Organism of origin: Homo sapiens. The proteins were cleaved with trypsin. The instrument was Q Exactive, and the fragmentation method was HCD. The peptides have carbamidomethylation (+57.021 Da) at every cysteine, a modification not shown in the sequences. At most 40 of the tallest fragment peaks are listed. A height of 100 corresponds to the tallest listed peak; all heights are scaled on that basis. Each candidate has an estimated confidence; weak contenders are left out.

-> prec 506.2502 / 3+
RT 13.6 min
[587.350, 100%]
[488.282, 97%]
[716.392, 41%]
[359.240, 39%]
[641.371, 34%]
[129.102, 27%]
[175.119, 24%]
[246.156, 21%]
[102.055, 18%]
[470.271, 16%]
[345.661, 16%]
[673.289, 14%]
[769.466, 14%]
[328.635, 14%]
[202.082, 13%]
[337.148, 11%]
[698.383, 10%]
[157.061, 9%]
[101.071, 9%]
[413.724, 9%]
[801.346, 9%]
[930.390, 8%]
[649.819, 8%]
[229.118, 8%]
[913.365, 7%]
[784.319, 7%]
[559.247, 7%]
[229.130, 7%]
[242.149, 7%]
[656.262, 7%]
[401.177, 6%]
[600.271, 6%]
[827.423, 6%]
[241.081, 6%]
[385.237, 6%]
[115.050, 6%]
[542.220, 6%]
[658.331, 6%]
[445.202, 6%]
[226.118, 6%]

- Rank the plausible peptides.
  SNKDGGNQEVEIAR
Est. probability: 0.99

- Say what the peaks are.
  [(101.07, "Imm-Q"), (102.06, "Imm-E"), (115.05, "internal GG"), (175.12, "y1+"), (202.08, "b2+"), (229.12, "internal EV"), (229.13, "y2-NH3+"), (246.16, "y2+"), (328.64, "b7-NH3++"), (337.15, "b7++"), (359.24, "y3+"), (401.18, "b8++"), (413.72, "y7-H2O++"), (445.20, "b4+"), (470.27, "y4-H2O+"), (488.28, "y4+"), (542.22, "b6-NH3+"), (559.25, "b6+"), (587.35, "y5+"), (649.82, "y12-NH3++"), (656.26, "b7-NH3+"), (658.33, "y12++"), (673.29, "b7+"), (698.38, "y6-H2O+"), (716.39, "y6+"), (784.32, "b8-NH3+"), (801.35, "b8+"), (827.42, "y7-NH3+"), (913.37, "b9-NH3+"), (930.39, "b9+")]

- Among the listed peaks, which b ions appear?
  b2, b4, b6, b7, b8 and b9.

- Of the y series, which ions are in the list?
  y1, y2, y3, y4, y5, y6 and y12.

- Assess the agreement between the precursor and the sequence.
  Error in ppm: +0.7 (calculated m/z 506.2499).